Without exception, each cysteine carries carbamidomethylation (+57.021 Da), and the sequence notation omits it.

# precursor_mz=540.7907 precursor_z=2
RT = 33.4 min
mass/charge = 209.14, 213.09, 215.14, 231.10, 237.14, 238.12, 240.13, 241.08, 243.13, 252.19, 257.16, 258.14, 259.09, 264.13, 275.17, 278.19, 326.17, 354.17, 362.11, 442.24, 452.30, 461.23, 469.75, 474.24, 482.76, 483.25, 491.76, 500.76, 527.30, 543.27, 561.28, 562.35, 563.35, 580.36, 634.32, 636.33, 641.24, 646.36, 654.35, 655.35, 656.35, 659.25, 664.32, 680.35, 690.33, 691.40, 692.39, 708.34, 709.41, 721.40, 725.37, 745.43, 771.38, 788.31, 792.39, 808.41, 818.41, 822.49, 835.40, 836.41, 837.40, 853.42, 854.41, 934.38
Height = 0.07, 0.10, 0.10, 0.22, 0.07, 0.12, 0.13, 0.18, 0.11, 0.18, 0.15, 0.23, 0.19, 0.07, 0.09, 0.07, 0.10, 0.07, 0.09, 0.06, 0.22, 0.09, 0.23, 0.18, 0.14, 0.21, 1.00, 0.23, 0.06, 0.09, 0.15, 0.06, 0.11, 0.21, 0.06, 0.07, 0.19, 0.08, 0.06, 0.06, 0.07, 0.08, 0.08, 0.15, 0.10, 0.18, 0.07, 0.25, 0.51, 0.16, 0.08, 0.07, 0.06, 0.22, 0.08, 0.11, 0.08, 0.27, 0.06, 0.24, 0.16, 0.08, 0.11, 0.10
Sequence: EEIEQSLTK[+4.0251], 99%
PTMs: a SILAC label on K9
Molecular formula: C45H73[2H]4N11O19
Monoisotopic mass: 1079.5648 Da
Precursor error: +1.9 ppm
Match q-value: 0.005
Protein match: E3 ubiquitin/ISG15 ligase TRIM25 (TRIM25, Q14258)
Protein positions: 293-301
Order taken from the database: S6-L7, T8-K9
Fragment assignments:
231.10	a2+
241.08	b2-H2O+
252.19	y2+
259.09	b2+
354.17	b3-H2O+
452.30	y4+
562.35	y5-H2O+
580.36	y5+
691.40	y6-H2O+
692.39	y6-NH3+
709.41	y6+
822.49	y7+

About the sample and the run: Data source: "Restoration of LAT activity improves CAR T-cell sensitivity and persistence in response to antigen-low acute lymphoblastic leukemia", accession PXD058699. Sample organism: Homo sapiens. Experimental condition: strain: Jurkat (CD22BBz CAR clone) co-incubated with NALM6; material: cells; time: 15 min co-incubation; extract: phosphopeptides (TiO2 and Fe-NTA enrichment); fraction: high pH fraction 6. Protein digestion was performed with trypsin. The fragmentation method was HCD, and the measurements were made on Q Exactive HF-X.